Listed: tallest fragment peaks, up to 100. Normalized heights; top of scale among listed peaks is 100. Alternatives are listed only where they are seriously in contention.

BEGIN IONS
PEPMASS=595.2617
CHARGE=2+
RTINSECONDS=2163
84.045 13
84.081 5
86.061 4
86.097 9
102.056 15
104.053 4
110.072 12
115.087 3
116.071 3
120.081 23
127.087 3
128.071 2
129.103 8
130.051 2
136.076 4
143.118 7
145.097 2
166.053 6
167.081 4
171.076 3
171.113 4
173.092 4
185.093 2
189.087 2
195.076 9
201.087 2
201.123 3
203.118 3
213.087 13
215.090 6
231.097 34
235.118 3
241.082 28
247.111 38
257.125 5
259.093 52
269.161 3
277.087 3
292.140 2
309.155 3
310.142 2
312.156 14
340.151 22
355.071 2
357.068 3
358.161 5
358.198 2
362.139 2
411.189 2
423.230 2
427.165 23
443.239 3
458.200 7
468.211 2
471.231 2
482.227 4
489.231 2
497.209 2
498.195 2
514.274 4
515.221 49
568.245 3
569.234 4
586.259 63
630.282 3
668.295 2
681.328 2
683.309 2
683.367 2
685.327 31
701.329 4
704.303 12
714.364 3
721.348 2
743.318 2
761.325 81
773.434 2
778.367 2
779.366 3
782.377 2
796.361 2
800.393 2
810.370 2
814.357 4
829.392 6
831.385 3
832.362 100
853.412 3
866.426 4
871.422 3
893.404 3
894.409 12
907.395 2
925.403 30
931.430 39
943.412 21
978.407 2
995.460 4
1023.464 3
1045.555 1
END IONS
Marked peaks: 247.111 y2, 362.139 y3, 704.303 y6, 761.325 y7, 832.362 y8, 931.430 y9, 259.093 b2, 358.161 b3, 943.412 b9, 743.318 y7-H2O, 814.357 y8-H2O, 241.082 b2-H2O, 340.151 b3-H2O, 411.189 b4-H2O, 468.211 b5-H2O, 681.328 b7-H2O, 810.370 b8-H2O, 925.403 b9-H2O, 102.056 a1, 231.097 a2, 586.259 parent-H2O^2, 143.118 int. VA-CO, 171.113 int. VA, 185.093 int. DP-CO, 213.087 int. DP, 458.200 int. GRED, 84.045 immonium E-H2O, 104.053 immonium M
Matches:
1. EEVAGGREDPM - 99%
Molecular formula: C47H76N14O20S
Theoretical neutral mass: 1188.5081 Da
Intensity explained: 62%
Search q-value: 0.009
Protein match: Ameloblastin (AMBN, Q9NP70)
Position in protein: 263-273
Precursor neutral mass: 1188.509 Da
Order taken from the database: G6-E8, P10-M11

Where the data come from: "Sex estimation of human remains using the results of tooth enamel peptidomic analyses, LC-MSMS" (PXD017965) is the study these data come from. The sample was prepared from Homo sapiens. Sample details: material: tooth enamel (archaeological remains). Enzyme: none (no digestion step). MS used: Q Exactive.